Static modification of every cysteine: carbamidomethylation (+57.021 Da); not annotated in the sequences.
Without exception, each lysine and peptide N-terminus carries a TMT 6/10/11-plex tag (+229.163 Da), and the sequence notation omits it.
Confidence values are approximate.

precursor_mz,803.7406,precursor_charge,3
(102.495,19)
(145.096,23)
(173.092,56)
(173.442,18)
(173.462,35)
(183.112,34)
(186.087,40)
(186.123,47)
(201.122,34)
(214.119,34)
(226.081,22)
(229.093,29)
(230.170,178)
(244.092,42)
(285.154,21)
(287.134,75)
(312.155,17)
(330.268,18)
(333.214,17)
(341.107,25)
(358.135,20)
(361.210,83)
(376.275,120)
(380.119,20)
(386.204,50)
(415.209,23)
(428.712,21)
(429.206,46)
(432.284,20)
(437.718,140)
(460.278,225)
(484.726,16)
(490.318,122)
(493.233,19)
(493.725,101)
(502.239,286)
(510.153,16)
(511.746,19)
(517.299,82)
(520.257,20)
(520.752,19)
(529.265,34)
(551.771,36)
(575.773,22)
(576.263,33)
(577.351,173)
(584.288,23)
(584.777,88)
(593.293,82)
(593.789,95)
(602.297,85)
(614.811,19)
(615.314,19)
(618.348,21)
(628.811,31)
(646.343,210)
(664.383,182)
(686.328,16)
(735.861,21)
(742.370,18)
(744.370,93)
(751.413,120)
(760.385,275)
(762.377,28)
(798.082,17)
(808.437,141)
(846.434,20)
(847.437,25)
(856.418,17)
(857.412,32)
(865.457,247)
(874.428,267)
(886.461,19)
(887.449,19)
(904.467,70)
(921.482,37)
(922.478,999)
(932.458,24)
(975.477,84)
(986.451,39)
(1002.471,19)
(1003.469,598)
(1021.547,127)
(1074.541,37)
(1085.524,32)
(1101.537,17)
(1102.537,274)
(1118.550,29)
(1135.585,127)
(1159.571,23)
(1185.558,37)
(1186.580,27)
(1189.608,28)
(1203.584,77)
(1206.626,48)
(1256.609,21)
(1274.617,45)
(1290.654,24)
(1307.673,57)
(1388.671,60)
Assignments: 376.275 -> y1 +K, 490.318 -> y2 +N, 577.351 -> y3 +S, 664.383 -> y4 +S, 751.413 -> y5 +S, 808.437 -> y6 +G, 865.457 -> y7 +G, 922.478 -> y8 +G, 1021.547 -> y9 +V, 1135.585 -> y10 +N, 1206.626 -> y11 +A, 1307.673 -> y12 +T, 975.477 -> y18(2+), 361.210 -> b1 +M, 460.278 -> b2 +V, 517.299 -> b3 +G, 646.343 -> b4 +E, 760.385 -> b5 +N, 874.428 -> b6 +N, 1003.469 -> b7 +E, 1102.537 -> b8 +V, 1203.584 -> b9 +T, 1274.617 -> b10 +A, 1388.671 -> b11 +N, 904.467 -> y8-H2O, 1189.608 -> y11-NH3, 1290.654 -> y12-NH3, 742.370 -> b5-H2O, 856.418 -> b6-H2O, 986.451 -> b7-NH3, 1256.609 -> b10-H2O, 333.214 -> a1, 432.284 -> a2, 618.348 -> a4, 846.434 -> a6, 1074.541 -> a8, 145.096 -> internal TA-CO, 173.092 -> internal TA, 183.112 -> internal VT-H2O, 186.087 -> internal AN, 186.123 -> internal NV-CO, 201.122 -> internal VT, 214.119 -> internal NV, 226.081 -> internal EN-H2O, 229.093 -> internal NN, 244.092 -> internal EN, 285.154 -> internal ANV, 287.134 -> internal TAN, 358.135 -> internal ENN, 386.204 -> internal VTAN, 230.170 -> intact tag
Proposed peptide: MVGENNEVTANVGGGSSSNK
Estimated probability: 0.99
Alternatives: n/a
Modifications: only the fixed ones; Molecular formula: C92[13C]8H167N27[15N]2O37S; Monoisotopic mass: 2408.2007 Da; Mass error: -0.3 ppm; Share of listed intensity explained: 75%; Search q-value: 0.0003; Protein match: Chaperone protein ClpC1, chloroplastic (CLPC1, Q9FI56); Organism: Arabidopsis thaliana; Measured neutral mass: 2408.200 Da; Residues the ladder does not order: none

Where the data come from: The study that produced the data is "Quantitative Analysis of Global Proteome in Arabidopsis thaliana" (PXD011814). The specimen is from Arabidopsis thaliana. Quantitative proteomics of Arabidopsis thaliana seedlings comparing the gr1 mutant with wild type. Samples were TMT 6-plex labelled, pooled and fractionated by high pH reverse-phase HPLC, so each run is one fraction of the mixed sample. Recorded for this sample: material: seedling. Digested with trypsin. Precursors were fragmented using HCD; instrument: Q Exactive.